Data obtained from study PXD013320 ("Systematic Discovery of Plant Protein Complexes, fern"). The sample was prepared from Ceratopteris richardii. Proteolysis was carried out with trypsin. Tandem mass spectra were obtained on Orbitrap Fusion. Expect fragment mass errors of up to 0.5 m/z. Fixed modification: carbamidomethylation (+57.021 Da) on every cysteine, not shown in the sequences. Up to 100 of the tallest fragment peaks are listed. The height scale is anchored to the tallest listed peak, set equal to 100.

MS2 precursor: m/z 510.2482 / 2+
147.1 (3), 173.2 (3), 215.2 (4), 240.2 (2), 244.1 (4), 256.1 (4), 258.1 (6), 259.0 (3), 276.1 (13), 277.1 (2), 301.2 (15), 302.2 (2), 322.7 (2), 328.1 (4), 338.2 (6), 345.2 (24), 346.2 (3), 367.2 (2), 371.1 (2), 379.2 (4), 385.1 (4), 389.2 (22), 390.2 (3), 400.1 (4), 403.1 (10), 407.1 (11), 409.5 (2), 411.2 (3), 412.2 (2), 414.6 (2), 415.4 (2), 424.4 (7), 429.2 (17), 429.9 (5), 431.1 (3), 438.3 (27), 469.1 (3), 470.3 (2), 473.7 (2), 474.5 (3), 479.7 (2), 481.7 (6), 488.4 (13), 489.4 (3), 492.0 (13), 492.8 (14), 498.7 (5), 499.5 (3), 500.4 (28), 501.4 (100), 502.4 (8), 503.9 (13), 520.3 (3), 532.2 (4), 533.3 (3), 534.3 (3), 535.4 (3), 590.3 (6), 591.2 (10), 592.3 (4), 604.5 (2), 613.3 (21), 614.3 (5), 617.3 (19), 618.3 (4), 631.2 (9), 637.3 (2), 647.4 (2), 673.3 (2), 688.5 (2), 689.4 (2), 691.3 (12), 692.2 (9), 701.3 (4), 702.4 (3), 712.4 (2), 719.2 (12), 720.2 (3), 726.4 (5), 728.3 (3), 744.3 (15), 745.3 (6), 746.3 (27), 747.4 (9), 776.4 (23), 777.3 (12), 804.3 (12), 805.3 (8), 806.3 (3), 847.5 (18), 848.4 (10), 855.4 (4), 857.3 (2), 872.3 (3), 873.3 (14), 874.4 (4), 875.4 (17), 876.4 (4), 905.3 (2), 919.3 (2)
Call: GSEEEVLEK [99%]
Elemental formula: C42H70N10O19
Calculated monoisotopic mass: 1018.4819 Da
Bonds covered: 7 of 8
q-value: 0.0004
Organism: Ceratopteris richardii
Residues whose order the peaks leave open: G1-S2
Labelled peaks:
ion	m/z
y1	147.1
b3-H2O	256.1
y2-H2O	258.1
y2	276.1
b4-H2O	385.1
y3	389.2
y3 13C	390.2
b4	403.1
y7++	438.3
y4	488.4
y4 13C	489.4
precursor-H2O++	501.4
b5	532.2
b6-H2O	613.3
b6-H2O 13C	614.3
y5	617.3
y5 13C	618.3
b6	631.2
y6-H2O	728.3
b7	744.3
b7 13C	745.3
y6	746.3
y6 13C	747.4
b8-H2O	855.4
y7-H2O	857.3
b8	873.3
b8 13C	874.4
y7	875.4
y7 13C	876.4